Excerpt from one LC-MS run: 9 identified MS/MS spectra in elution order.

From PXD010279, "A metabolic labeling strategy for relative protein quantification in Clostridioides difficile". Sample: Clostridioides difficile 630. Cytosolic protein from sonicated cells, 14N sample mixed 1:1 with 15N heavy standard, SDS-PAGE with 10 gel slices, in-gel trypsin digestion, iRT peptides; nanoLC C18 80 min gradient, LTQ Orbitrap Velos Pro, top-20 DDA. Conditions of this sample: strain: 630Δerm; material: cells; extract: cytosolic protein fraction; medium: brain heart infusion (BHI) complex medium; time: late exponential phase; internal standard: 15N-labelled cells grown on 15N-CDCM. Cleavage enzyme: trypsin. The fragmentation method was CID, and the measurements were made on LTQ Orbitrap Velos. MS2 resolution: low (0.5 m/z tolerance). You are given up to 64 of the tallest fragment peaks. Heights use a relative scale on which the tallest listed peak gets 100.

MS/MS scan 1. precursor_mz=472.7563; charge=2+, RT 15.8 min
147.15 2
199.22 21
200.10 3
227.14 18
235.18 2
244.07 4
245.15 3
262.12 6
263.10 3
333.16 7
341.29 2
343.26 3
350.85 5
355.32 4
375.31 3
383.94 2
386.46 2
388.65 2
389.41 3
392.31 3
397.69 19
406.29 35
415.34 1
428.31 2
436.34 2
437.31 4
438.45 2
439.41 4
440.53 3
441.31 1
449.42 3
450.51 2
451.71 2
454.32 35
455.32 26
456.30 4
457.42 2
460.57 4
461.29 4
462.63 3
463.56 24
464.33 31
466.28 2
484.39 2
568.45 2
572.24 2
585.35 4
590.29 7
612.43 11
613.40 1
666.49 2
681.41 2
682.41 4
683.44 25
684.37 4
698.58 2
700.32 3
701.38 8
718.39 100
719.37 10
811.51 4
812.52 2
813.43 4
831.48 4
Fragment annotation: 262.12 [y2+], 333.16 [y3+], 461.29 [y4+], 590.29 [y5+], 718.39 [y6+], 831.48 [y7+], 227.14 [b2+], 355.32 [b3+], 484.39 [b4+], 612.43 [b5+], 683.44 [b6+], 811.51 [b7+], 406.29 [b7++], 572.24 [y5-H2O+], 700.32 [y6-H2O+], 701.38 [y6-NH3+], 813.43 [y7-H2O+], 199.22 [a2+], 463.56 [precursor-H2O++], 613.40 [b5+ isotope], 684.37 [b6+ isotope], 719.37 [y6+ isotope], 812.52 [b7+ isotope]
Peptide: LIKEQAQD (confidence 99%)
Precursor mass error: +0.6 ppm | Explained intensity: 59% | Backbone bonds with an ion: 7 of 7 | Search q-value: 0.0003

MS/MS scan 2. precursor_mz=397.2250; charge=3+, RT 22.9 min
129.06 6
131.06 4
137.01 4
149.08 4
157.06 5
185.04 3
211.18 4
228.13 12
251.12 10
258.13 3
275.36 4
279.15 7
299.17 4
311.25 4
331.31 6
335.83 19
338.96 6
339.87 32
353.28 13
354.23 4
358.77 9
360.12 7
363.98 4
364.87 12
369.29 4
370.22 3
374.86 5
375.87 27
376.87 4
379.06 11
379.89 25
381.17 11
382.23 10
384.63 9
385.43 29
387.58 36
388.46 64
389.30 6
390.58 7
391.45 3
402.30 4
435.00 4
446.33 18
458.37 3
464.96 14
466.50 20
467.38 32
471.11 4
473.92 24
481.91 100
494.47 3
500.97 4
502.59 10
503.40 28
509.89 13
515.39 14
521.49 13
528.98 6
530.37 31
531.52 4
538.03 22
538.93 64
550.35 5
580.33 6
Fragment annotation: 550.35 [y4+], 446.33 [y7++], 481.91 [y8++], 538.93 [y9++], 228.13 [b2+], 299.17 [b3+], 384.63 [b7++], 381.17 [b4-NH3+], 375.87 [b7-H2O++]
Peptide: LNAVLEQM[+15.9949]KK (confidence 99%)
Precursor mass error: -0.4 ppm | Explained intensity: 28% | Backbone bonds with an ion: 5 of 9 | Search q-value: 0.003

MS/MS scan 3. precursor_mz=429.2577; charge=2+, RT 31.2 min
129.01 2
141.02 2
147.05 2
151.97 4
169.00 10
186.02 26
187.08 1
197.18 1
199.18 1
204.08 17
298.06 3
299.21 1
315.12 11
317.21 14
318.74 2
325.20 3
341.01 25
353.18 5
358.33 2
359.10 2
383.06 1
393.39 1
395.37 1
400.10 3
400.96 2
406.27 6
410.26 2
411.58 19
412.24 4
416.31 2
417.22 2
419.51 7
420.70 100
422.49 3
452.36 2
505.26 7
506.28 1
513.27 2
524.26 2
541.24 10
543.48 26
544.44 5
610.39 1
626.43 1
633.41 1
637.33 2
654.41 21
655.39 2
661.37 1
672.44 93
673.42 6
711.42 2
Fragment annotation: 204.08 [y2+], 317.21 [y3+], 543.48 [y5+], 672.44 [y6+], 186.02 [b2+], 315.12 [b3+], 541.24 [b5+], 654.41 [b6+], 711.42 [b7+], 129.01 [y1-H2O+], 412.24 [y4-H2O+], 169.00 [b2-NH3+], 298.06 [b3-NH3+], 410.26 [b4-H2O+], 637.33 [b6-NH3+], 420.70 [precursor-H2O++], 544.44 [y5+ isotope], 673.42 [y6+ isotope]
Peptide: GQEIIIGK (confidence 99%)
Precursor mass error: -1.1 ppm | Explained intensity: 75% | Backbone bonds with an ion: 5 of 7 | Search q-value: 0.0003

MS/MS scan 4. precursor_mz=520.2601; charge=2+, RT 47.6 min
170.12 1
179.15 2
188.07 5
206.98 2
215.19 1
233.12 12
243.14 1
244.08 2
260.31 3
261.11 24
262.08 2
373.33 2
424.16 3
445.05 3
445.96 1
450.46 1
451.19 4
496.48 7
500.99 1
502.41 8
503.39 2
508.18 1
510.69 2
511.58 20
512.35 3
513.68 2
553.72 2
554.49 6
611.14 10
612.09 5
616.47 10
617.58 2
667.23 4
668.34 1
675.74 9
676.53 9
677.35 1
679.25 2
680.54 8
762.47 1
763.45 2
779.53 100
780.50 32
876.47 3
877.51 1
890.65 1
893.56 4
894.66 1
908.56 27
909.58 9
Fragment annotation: 260.31 [y2+], 373.33 [y3+], 502.41 [y4+], 616.47 [y5+], 779.53 [y6+], 908.56 [y7+], 261.11 [b2+], 424.16 [b3+], 667.23 [b5+], 893.56 [b7+], 876.47 [b7-NH3+], 233.12 [a2+], 511.58 [precursor-H2O++], 503.39 [y4+ isotope], 617.58 [y5+ isotope], 668.34 [b5+ isotope], 877.51 [b7-NH3+ isotope], 894.66 [b7+ isotope], 909.58 [y7+ isotope]
Peptide: MEYNELLK (confidence 99%)
Precursor mass error: +0.1 ppm | Explained intensity: 65% | Backbone bonds with an ion: 7 of 7 | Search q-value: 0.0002

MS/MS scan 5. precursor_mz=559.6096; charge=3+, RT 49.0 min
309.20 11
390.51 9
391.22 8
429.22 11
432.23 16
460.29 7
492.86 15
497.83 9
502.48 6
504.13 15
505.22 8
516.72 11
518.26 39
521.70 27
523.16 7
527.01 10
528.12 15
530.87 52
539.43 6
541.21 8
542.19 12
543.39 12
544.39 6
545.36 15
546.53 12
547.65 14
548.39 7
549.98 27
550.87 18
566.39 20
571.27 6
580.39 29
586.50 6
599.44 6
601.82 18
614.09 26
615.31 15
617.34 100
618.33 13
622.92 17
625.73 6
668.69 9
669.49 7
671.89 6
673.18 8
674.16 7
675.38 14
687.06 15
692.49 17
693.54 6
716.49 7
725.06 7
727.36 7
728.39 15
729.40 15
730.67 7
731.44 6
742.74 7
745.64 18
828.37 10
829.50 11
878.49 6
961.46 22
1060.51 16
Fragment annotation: 518.26 [y5+], 716.49 [y7+], 566.39 [y11++], 601.82 [y12++], 675.38 [y13++], 725.06 [y14++], 961.46 [b9+], 580.39 [b11++], 571.27 [b11-H2O++], 309.20 [y6++ or b6++], 530.87 [y10++ or b10++], 617.34 [y6+ or b6+], 1060.51 [y10+ or b10+]
Peptide: EVVFAADDNVVGENAK (confidence 99%)
Precursor mass error: +1.0 ppm | Explained intensity: 37% | Backbone bonds with an ion: 6 of 15 | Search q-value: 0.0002

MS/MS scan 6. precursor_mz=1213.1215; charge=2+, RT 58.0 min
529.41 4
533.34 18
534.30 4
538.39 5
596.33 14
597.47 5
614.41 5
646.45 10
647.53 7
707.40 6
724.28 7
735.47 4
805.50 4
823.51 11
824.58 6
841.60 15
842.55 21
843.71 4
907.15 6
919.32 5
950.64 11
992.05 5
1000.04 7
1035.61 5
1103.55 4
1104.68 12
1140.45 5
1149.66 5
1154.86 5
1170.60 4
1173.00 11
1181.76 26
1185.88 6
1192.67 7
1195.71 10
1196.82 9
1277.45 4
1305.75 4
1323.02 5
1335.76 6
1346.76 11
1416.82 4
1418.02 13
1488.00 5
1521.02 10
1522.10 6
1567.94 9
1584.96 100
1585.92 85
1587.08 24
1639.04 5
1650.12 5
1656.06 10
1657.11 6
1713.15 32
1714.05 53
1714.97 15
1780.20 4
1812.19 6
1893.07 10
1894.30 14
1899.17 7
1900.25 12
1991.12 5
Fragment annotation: 533.34 [y5+], 646.45 [y6+], 842.55 [y8+], 1103.55 [y10+], 1416.82 [y13+], 1488.00 [y14+], 1584.96 [y15+], 1656.06 [y16+], 1713.15 [y17+], 1812.19 [y18+], 1899.17 [y19+], 614.41 [b7+], 841.60 [b10+], 1323.02 [b15+], 1780.20 [b19+], 1893.07 [b20+], 1567.94 [y15-NH3+], 1639.04 [y16-NH3+], 596.33 [b7-H2O+], 823.51 [b10-H2O+], 1305.75 [b15-NH3+], 534.30 [y5+ isotope], 597.47 [b7-H2O+ isotope], 843.71 [y8+ isotope], 1585.92 [y15+ isotope], 1657.11 [y16+ isotope]
Peptide: GLADAVSVGAPAAQNNM[+15.9949]PVILADSK (confidence 90%)
Precursor mass error: -1.4 ppm | Explained intensity: 53% | Backbone bonds with an ion: 11 of 24 | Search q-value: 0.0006

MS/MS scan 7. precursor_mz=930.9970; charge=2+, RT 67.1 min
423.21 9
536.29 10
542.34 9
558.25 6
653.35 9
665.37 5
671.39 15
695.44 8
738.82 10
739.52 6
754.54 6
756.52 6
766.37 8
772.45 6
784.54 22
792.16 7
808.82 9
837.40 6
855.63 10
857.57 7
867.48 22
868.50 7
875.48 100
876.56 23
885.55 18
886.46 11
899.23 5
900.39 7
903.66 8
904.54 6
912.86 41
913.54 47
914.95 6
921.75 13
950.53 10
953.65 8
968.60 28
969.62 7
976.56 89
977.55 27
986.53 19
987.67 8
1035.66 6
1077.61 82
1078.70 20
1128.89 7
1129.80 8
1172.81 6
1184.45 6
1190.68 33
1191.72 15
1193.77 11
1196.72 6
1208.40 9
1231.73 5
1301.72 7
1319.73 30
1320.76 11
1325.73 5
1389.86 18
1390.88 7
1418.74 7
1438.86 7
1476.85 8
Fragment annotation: 423.21 [y3+], 536.29 [y4+], 665.37 [y5+], 875.48 [y7+], 976.56 [y8+], 1077.61 [y9+], 1190.68 [y10+], 1319.73 [y11+], 1418.74 [y12+], 542.34 [b5+], 671.39 [b6+], 784.54 [b7+], 885.55 [b8+], 986.53 [b9+], 1196.72 [b11+], 1325.73 [b12+], 1438.86 [b13+], 1172.81 [y10-H2O+], 1301.72 [y11-H2O+], 653.35 [b6-H2O+], 867.48 [b8-H2O+], 968.60 [b9-H2O+], 756.52 [a7+], 868.50 [b8-H2O+ isotope], 876.56 [y7+ isotope], 886.46 [b8+ isotope], 969.62 [b9-H2O+ isotope], 977.55 [y8+ isotope], 987.67 [b9+ isotope], 1078.70 [y9+ isotope], 1191.72 [y10+ isotope], 1320.76 [y11+ isotope]
Peptide: LLSEVELTTPLEIM[+15.9949]EK (confidence 99%)
Precursor mass error: -0.4 ppm | Explained intensity: 67% | Backbone bonds with an ion: 9 of 15 | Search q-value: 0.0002

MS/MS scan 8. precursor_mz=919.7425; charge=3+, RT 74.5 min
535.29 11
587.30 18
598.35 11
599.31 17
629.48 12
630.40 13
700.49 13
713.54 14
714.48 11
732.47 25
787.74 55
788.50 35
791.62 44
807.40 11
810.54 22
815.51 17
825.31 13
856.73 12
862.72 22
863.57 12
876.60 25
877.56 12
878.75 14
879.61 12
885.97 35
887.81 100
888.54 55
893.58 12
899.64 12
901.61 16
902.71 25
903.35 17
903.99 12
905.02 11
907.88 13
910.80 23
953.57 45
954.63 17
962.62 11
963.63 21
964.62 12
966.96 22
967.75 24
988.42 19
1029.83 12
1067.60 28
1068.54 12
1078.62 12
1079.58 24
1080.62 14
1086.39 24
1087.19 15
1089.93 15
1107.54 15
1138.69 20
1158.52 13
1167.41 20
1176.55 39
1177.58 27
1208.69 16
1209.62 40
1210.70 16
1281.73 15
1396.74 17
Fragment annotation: 587.30 [y4+], 700.49 [y5+], 953.57 [y8+], 1067.60 [y9+], 1138.69 [y10+], 1209.62 [y11+], 791.62 [y14++], 966.96 [y17++], 825.31 [b8+], 988.42 [b9+], 1176.55 [b11+], 810.54 [b15++], 1158.52 [b22-H2O++ or b11-H2O+], 954.63 [y8+ isotope], 1068.54 [y9+ isotope], 1177.58 [b11+ isotope], 1210.70 [y11+ isotope]
Peptide: TSEMMGGMYGMPFQAANPGVLYYNK (confidence 90%)
Precursor mass error: -1.8 ppm | Explained intensity: 30% | Backbone bonds with an ion: 9 of 24 | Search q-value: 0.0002

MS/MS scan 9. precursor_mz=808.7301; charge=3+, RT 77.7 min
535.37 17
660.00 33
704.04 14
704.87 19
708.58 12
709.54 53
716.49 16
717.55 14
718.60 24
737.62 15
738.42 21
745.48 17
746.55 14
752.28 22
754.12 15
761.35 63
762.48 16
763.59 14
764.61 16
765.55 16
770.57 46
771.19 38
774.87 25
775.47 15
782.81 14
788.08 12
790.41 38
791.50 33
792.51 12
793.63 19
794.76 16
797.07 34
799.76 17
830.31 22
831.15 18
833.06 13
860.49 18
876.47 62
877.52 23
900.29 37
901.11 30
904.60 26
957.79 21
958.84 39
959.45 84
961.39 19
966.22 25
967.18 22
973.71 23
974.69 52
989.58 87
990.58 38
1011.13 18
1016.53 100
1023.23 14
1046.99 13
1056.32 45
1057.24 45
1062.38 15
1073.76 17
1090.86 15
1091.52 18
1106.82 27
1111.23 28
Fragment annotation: 761.35 [y7+], 876.47 [y8+], 1111.23 [b19++], 718.60 [y13++ or b12++], 989.58 [y9+ or b8+], 1046.99 [y18++ or b18++], 762.48 [y7+ isotope], 877.52 [y8+ isotope]
Peptide: TMVKPMWDLFSVIDPM[+15.9949]ANQGK (confidence 85%)
Precursor mass error: -0.1 ppm | Explained intensity: 18% | Backbone bonds with an ion: 3 of 20 | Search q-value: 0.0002